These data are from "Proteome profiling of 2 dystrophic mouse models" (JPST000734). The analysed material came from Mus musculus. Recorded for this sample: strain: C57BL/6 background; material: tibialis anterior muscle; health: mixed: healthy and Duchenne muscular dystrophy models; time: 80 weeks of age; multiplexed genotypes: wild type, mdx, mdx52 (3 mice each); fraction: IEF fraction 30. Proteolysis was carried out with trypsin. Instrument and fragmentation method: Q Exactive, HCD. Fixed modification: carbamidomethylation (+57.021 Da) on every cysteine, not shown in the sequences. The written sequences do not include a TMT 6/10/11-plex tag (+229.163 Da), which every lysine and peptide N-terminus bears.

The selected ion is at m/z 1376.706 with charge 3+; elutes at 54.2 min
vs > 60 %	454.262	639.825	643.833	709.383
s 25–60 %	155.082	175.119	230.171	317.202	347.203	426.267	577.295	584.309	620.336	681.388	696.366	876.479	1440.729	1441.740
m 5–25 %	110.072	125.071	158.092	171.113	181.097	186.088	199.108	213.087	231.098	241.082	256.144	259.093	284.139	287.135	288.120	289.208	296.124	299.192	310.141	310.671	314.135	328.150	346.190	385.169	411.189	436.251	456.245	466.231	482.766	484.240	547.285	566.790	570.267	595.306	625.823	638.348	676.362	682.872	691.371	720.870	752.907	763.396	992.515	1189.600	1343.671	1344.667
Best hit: SHPSAPWTGQIIVTEEEPTEGVIPGPPTDLSVTEATR
Conf.: 0.99
Mods: only the fixed ones
Elemental formula: C179[13C]4H288N45[15N]O62
Explained intensity: 93%
Bonds covered: 19 of 36
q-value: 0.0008
Protein's organism: Mus musculus
Observed mass: 4127.096 Da
Order not shown by the fragments: P3-S4, P6-W7, G9-Q10, V13-I23, P27-D29, T33-E34, A35-T36
Assigned peaks: 110.07 (Imm-H) | 155.08 (internal PG) | 158.09 (y1-NH3) | 171.11 (internal PT-CO) | 175.12 (y1) | 181.10 (internal PT-H2O) | 186.09 (internal GQ) | 199.11 (internal PT) | 213.09 (internal TE-H2O) | 230.17 (tag ion) | 231.10 (internal TE) | 241.08 (internal EE-H2O) | 256.14 (internal PW-CO) | 259.09 (internal EE) | 284.14 (internal PW) | 287.14 (internal TGQ) | 288.12 (internal TEG) | 289.21 (a1) | 296.12 (internal PTD-H2O) | 310.14 (internal EPT-H2O) | 310.67 (b4-H2O++) | 314.14 (internal PTD) | 317.20 (b1) | 328.15 (internal EPT) | 346.19 (b5-H2O++) | 347.20 (y3) | 385.17 (internal PTEG) | 411.19 (internal PPTD) | 426.27 (a2) | 436.25 (b2-H2O) | 454.26 (b2) | 484.24 (internal PTEGV) | 547.29 (b8++) | 566.79 (b9-H2O++) | 570.27 (internal PWTGQ) | 577.30 (y5) | 595.31 (y11++) | 620.34 (b4-H2O) | 638.35 (b4) | 639.83 (b10++) | 643.83 (y12++) | 676.36 (y6) | 681.39 (a5) | 691.37 (b5-H2O) | 696.37 (b11++) | 709.38 (b5) | 720.87 (y14++) | 752.91 (b12++) | 763.40 (y7) | 876.48 (y8) | 992.52 (b7) | 1189.60 (y11) | 1343.67 (y13) | 1344.67 (y13 M+1) | 1440.73 (y14) | 1441.74 (y14 M+1)